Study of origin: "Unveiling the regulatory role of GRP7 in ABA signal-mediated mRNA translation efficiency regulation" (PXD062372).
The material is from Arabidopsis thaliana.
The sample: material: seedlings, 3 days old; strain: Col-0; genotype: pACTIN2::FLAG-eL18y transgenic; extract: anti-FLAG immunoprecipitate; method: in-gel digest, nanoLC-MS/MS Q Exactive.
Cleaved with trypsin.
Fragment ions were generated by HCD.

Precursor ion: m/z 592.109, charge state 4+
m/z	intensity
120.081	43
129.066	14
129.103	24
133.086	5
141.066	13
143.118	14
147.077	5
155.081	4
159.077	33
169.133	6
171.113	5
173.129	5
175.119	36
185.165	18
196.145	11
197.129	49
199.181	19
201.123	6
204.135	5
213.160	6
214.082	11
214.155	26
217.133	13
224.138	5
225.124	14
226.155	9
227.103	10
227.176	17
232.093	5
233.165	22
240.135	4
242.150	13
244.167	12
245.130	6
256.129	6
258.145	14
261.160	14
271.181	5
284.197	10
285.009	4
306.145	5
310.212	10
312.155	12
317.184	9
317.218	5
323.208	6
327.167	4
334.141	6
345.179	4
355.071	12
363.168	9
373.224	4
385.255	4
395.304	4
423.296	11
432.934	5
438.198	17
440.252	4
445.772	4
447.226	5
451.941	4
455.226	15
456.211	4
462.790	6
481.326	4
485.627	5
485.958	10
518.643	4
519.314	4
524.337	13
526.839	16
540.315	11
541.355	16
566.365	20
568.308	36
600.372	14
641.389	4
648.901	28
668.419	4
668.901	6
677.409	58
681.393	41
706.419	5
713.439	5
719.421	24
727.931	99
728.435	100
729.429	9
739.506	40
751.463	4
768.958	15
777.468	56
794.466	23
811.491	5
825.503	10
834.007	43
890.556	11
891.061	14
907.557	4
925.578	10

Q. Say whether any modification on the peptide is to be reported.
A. No reportable modification.

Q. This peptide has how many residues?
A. Residue count: 22.

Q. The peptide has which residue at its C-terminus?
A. Arginine, i.e. R.

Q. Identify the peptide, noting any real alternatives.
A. QLSSGLLLVTGPFKINGVPLRR (confidence 99%)

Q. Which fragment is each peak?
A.
175.119  y1
541.355  y4
271.181  y4 2+
811.491  y7
462.790  y8 2+
526.839  y9 2+
600.372  y10 2+
648.901  y11 2+
432.934  y11 3+
677.409  y12 2+
451.941  y12 3+
727.931  y13 2+
485.627  y13 3+
777.468  y14 2+
518.643  y14 3+
834.007  y15 2+
890.556  y16 2+
242.150  b2
524.337  y4-NH3
907.557  y8-NH3
668.901  y12-NH3 2+
719.421  y13-NH3 2+
825.503  y15-NH3 2+
224.138  b2-H2O
225.124  b2-NH3
312.155  b3-NH3
455.226  b5-H2O
456.211  b5-NH3
568.308  b6-H2O
681.393  b7-H2O
768.958  b15-H2O 2+
214.155  a2
141.066  internal-TG-H2O
143.118  internal-GL-CO
155.081  internal-GP
159.077  internal-TG
169.133  internal-VP-CO
171.113  internal-GL
173.129  internal-LS-CO
185.165  internal-LV-CO
197.129  internal-VP
199.181  internal-LL-CO
201.123  internal-LS
213.160  internal-LV
214.082  internal-SSG-H2O
217.133  internal-PF-CO
227.176  internal-LL
232.093  internal-SSG
240.135  internal-SGL-H2O
245.130  internal-PF
256.129  internal-TGP
258.145  internal-SGL
284.197  internal-GLL
310.212  internal-VPL
345.179  internal-LSSG
373.224  internal-PFK
120.081  Imm-F
728.435  y13 2+ isotope
891.061  y16 2+ isotope

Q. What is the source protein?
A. Large ribosomal subunit protein eL6z (RPL6A, Q9FZ76), residues 112 to 133; the same sequence is also encoded elsewhere (other genes: 1).